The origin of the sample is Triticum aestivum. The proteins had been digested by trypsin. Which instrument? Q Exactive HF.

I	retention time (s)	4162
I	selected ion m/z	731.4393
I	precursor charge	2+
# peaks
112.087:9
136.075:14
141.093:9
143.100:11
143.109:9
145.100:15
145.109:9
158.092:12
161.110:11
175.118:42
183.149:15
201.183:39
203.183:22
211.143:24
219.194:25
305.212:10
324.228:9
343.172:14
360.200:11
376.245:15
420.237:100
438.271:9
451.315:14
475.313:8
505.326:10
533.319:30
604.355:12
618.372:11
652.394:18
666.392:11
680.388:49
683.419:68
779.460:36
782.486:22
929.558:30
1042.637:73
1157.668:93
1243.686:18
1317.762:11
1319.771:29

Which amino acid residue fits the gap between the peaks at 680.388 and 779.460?
Peak-to-peak difference 99.072; matches valine (V), residue mass 99.068.

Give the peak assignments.
* 112.087 = imm(R-17)
* 158.092 = y1-17
* 175.118 = y1
* 183.149 = PL-28 internal
* 211.143 = PL internal
* 305.212 = whole tag
* 324.228 = PLI internal
* 343.172 = y3-17
* 360.200 = y3
* 420.237 = b1
* 438.271 = PLIN internal
* 505.326 = a2
* 533.319 = b2
* 652.394 = a3
* 666.392 = y6-17
* 680.388 = b3
* 683.419 = y6
* 779.460 = b4
* 782.486 = y7
* 929.558 = y8
* 1042.637 = y9

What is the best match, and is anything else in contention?
#1 [iTRAQ8plex]-DLFVPLINAR (secure)

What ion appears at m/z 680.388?
Assignment for m/z 680.388: b3, i.e. the first 3 residues (DLF), charge 1+.